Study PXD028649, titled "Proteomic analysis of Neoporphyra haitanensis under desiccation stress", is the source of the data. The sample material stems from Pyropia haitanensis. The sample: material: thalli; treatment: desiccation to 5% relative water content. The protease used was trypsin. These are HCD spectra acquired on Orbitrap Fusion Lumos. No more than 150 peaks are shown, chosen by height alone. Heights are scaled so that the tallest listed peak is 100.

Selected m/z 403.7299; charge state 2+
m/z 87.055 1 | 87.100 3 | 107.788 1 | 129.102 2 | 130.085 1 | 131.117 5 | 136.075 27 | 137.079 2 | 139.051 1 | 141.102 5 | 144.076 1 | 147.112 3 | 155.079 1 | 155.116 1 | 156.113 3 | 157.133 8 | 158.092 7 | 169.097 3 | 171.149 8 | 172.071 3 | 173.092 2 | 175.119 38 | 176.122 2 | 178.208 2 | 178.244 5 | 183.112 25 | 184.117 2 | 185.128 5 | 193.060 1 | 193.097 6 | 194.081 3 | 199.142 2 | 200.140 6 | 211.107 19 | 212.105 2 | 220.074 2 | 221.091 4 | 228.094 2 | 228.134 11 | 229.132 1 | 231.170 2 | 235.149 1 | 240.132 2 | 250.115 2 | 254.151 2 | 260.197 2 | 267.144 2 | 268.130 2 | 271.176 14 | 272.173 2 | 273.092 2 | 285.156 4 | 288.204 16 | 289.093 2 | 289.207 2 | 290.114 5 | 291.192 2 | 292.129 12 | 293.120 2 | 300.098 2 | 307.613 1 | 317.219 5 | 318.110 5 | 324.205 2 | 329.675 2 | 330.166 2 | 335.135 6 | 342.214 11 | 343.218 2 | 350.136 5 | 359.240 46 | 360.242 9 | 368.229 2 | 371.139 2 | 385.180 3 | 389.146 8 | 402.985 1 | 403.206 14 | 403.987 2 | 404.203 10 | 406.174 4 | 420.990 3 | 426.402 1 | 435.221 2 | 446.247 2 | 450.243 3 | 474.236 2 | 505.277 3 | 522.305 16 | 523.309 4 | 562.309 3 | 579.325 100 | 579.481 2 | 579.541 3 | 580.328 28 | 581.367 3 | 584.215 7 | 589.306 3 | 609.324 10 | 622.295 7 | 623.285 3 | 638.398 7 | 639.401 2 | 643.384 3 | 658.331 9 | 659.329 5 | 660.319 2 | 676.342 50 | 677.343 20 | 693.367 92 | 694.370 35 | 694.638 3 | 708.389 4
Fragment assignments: y1 (175.119) | y2 (288.204) | y3 (359.240) | y4 (522.305) | y5 (579.325) | y6 (693.367) | b2 (228.134) | b3 (285.156) | y1-17 (158.092) | y2-17 (271.176) | y3-17 (342.214) | y4-17 (505.277) | y6-17 (676.342) | b2-17 (211.107) | b3-18 (267.144) | b3-17 (268.130) | a2 (200.140) | int(NG-28) (144.076) | int(AL-28) (157.133) | int(NG) (172.071) | int(AL) (185.128) | int(GY-28) (193.097) | int(GY) (221.091) | int(GYA) (292.129) | int(NGY) (335.135) | int(NGYA) (406.174) | immonium N (87.055) | immonium Y (136.075) | immonium Y 13C (137.079) | y1 13C (176.122) | y2 13C (289.207) | y3-17 13C (343.218) | y3 13C (360.242) | y4 13C (523.309) | y5 13C (580.328) | y6-17 13C (677.343) | y6 13C (694.370)
Call: LNGYALR - 99%
Error: +0.8 ppm
Intensity explained: 70%
Source protein: Uncharacterized protein (I4F81_009581, A0ACC3CAQ7)
Position in protein: 302-308
Precursor neutral mass: 805.445 Da
Order taken from the database: none